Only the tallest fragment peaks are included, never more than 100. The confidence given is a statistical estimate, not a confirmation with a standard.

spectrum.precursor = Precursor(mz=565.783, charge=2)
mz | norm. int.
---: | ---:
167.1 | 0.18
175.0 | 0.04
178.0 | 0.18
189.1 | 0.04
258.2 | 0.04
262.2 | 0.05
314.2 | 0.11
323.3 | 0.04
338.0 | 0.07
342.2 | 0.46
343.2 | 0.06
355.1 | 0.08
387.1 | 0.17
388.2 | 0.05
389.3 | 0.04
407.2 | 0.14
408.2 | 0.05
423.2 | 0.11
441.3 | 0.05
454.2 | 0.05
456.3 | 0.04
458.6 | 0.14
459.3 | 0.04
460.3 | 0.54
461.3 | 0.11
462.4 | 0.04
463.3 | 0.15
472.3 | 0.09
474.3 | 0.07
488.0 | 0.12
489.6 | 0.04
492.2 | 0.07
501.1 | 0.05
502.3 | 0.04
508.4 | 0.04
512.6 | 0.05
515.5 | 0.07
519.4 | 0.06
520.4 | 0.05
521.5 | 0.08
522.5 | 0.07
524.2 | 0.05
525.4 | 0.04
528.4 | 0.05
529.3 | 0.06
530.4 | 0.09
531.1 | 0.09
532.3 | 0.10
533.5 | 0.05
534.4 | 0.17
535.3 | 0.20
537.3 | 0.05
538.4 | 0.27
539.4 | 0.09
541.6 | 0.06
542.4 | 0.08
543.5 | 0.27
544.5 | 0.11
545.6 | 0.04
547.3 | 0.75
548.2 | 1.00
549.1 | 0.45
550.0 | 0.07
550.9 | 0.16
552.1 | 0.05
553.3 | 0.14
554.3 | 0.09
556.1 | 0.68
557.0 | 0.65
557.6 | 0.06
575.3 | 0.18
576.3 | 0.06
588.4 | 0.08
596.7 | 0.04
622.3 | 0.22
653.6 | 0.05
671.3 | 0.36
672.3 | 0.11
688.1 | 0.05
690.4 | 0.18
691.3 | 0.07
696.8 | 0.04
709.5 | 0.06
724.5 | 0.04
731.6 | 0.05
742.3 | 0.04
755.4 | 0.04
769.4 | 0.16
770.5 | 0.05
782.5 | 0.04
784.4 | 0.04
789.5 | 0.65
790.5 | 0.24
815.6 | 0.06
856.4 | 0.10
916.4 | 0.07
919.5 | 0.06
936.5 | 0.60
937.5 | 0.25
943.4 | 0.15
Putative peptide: H(cam)FVDDIATR (0.60); (cam)-HFVDDIATR (0.30)
Same sequence; the site is what is uncertain.
Organism: Mycobacterium tuberculosis
Ions assigned (best match): 167.1 [a1+]; 175.0 [y1+]; 258.2 [y2-H2O+]; 314.2 [a2+]; 342.2 [b2+]; 423.2 [b3-H2O+]; 441.3 [b3+]; 460.3 [y4+]; 461.3 [y4+ isotope]; 575.3 [y5+]; 576.3 [y5+ isotope]; 671.3 [b5+]; 672.3 [b5+ isotope]; 690.4 [y6+]; 691.3 [y6+ isotope]; 784.4 [b6+]; 789.5 [y7+]; 790.5 [y7+ isotope]; 919.5 [y8-NH3+]; 936.5 [y8+]; 937.5 [y8+ isotope]

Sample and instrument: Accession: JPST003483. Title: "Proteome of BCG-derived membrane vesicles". Species sampled: Mycobacterium tuberculosis variant bovis BCG. The sample: strain: BCG; material: membrane vesicles; extract: SDS-PAGE in-gel tryptic digest. Enzyme: trypsin. Measured on LTQ Orbitrap Velos Pro. Fragment m/z values are accurate only to about 0.5.